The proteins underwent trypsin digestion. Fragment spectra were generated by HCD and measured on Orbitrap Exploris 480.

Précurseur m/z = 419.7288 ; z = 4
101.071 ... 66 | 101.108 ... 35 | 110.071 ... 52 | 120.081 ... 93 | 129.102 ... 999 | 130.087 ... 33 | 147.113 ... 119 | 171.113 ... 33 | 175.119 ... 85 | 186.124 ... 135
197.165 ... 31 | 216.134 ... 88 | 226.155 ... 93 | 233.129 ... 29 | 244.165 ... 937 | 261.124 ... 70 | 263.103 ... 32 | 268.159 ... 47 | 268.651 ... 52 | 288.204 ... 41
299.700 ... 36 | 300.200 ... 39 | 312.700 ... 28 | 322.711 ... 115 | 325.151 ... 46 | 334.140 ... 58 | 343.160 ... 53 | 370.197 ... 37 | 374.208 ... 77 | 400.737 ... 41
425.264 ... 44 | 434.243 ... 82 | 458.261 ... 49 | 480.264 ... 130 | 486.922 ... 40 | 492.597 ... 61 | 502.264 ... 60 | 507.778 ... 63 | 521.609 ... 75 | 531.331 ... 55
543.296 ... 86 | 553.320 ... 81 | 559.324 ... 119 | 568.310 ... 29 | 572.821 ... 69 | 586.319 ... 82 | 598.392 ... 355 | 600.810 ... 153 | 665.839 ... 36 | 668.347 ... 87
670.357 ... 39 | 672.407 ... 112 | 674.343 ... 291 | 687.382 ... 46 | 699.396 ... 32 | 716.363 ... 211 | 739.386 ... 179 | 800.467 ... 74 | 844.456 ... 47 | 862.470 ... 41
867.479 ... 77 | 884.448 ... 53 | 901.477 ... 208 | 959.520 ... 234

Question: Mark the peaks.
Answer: 175.119 y_1 +R, 288.204 y_2 +I, 425.264 y_3 +H, 553.320 y_4 +Q, 668.347 y_5 +D, 739.386 y_6 +A, 370.197 y_6++, 867.479 y_7 +K, 434.243 y_7++, 507.778 y_8++ +F, 543.296 y_9++ +A, 600.810 y_10++ +D, 674.343 y_11++ +F, 492.597 y_12+++ +K, 521.609 y_13+++ +S, 268.651 y_4-NH3++, 334.140 int FDA, 101.071 immonium Q, 101.108 immonium K, 110.071 immonium H, 120.081 immonium F

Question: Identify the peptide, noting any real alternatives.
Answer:
  ISKFDAFKADQHIR (0.99)
Further peaks fit a co-eluting peptide: IGKPYIQVDPK, charge 3, m/z 419.91; its peaks: 147.113 y_1, 171.113 b_2, 244.165 y_2, 458.261 y_4, 559.324 b_5, 586.319 y_5, 672.407 b_6, 800.467 b_7, 862.470 y_7, 959.520 y_8